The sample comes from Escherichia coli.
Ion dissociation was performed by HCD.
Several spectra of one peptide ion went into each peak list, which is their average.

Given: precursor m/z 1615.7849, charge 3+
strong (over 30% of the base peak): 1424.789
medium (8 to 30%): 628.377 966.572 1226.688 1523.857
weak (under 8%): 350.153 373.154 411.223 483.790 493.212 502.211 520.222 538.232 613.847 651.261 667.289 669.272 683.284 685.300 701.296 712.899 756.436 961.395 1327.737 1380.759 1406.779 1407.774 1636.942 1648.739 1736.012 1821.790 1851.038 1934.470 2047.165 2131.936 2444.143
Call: FMSTAMFYPC(+57.02)NYGYINHTLSLDGDPVDVLVPTPYPLQPGSVIR
Chance of being right: 90%
PTMs: carbamidomethylation on C10
Chemical formula: C222H330N52O64S3
Fragment ions: 628.377 -> y(6), 756.436 -> y(7), 966.572 -> y(9), 483.790 -> y(9)^2, 1226.688 -> y(11), 613.847 -> y(11)^2, 1327.737 -> y(12), 1424.789 -> y(13), 712.899 -> y(13)^2, 1523.857 -> y(14), 1636.942 -> y(15), 1736.012 -> y(16), 1851.038 -> y(17), 2047.165 -> y(19), 538.232 -> b(5), 669.272 -> b(6), 1406.779 -> y(13)-H2O, 1407.774 -> y(13)-NH3, 520.222 -> b(5)-H2O, 651.261 -> b(6)-H2O, 961.395 -> b(8)-H2O, 350.153 -> internal AMF, 411.223 -> internal PVDV